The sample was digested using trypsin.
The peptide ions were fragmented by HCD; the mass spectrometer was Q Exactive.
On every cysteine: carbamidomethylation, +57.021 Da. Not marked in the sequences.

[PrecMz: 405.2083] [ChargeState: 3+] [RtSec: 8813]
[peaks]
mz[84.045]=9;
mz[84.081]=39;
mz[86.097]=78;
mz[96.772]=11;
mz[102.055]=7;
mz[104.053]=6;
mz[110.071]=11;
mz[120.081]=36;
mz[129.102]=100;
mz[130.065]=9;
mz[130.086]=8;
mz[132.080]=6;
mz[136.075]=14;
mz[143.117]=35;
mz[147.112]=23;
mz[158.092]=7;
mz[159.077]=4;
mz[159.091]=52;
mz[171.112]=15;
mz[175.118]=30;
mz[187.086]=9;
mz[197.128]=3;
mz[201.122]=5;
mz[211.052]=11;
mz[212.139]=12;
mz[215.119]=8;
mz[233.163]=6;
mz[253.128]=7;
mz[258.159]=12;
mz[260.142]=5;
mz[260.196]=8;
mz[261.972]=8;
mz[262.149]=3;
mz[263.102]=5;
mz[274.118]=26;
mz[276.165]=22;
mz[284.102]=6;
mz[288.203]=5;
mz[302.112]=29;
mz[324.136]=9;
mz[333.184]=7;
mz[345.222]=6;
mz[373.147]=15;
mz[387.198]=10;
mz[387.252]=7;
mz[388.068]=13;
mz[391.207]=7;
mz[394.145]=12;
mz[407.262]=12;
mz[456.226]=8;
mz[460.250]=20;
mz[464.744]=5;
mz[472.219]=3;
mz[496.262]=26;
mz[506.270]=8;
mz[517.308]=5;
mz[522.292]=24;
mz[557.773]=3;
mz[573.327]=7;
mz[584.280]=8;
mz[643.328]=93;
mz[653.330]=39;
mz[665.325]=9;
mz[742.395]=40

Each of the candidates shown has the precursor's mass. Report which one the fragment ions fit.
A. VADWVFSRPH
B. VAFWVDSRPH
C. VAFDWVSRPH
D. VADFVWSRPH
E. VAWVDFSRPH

A
Counting the matched b and y ions gives 8 for A, 4 for B, 5 for C, 6 for D and 5 for E.

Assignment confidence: 99%
Labelled peaks:
m/z 643.33: y5
m/z 159.09: Imm-W
m/z 742.40: y6
m/z 120.08: Imm-F
m/z 143.12: a2
m/z 496.26: y4
m/z 171.11: b2
m/z 373.15: int. ADW
m/z 110.07: Imm-H
m/z 456.23: y7-NH3 2+
m/z 391.21: int. FSR
m/z 253.13: y2
m/z 464.74: y7 2+
m/z 472.22: b4
m/z 557.77: y9 2+